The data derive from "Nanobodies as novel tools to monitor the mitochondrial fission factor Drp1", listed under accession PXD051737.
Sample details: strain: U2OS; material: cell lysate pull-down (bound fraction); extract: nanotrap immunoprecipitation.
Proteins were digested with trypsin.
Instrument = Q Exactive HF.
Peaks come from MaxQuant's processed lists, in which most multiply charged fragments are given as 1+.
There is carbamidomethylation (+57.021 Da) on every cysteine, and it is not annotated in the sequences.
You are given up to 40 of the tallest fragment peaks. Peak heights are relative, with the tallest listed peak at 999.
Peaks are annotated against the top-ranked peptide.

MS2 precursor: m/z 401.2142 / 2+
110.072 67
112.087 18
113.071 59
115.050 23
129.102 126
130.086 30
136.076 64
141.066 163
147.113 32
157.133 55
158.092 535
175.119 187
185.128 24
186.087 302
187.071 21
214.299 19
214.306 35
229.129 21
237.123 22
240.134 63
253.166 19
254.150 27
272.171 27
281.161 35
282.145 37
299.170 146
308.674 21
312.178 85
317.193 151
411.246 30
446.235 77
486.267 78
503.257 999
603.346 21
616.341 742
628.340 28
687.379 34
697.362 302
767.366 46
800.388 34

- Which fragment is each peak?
  175.119 -> y1 +R | 317.193 -> y3 +AA | 446.235 -> y4 +E | 503.257 -> y5 +G | 616.341 -> y6 +L | 308.674 -> y6++ | 687.379 -> y7 +A | 186.087 -> b2 +NA | 299.170 -> b3 +L | 229.129 -> y2-NH3 | 281.161 -> b3-H2O | 282.145 -> b3-NH3 | 158.092 -> a2 | 157.133 -> internal-AL-CO | 185.128 -> internal-AL | 187.071 -> internal-GE | 112.087 -> imm(R-NH3)

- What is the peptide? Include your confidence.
  NALGEAAR
Est. probability: 0.99
Next best: none in contention

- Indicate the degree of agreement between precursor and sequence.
  Referenced to the computed m/z of 401.2143, the error is -0.3 ppm.

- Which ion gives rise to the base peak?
  At m/z 503.257: y5, corresponding to the last 5 residues (GEAAR), charge 1+.

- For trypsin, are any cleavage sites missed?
  The peptide contains none.